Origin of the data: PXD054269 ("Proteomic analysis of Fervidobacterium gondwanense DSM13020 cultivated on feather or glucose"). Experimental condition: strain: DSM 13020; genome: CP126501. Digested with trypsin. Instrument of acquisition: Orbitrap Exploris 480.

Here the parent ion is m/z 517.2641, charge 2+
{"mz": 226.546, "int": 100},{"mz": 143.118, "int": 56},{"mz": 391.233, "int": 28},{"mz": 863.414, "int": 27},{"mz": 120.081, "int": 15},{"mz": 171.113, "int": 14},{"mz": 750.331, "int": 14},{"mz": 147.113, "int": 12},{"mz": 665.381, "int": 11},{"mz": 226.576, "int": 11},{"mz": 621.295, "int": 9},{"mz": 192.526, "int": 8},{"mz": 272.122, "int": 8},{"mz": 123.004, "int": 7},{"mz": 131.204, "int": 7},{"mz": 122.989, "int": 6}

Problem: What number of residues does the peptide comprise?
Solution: The peptide has 9 residues.

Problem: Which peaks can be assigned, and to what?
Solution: 120.081 imm F, 143.118 a2, 147.113 y1, 171.113 b2, 391.233 y3, 621.295 y5, 750.331 y6, 863.414 y7

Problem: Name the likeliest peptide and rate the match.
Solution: GILEDDPFK
Confidence: confident, 99%
Competing matches: none close

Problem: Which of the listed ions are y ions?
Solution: y1, y3, y5, y6 and y7.

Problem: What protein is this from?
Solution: Pyruvate, phosphate dikinase (SAMN02745226_00613, A0A1M7S7Q3), residues 799 to 807.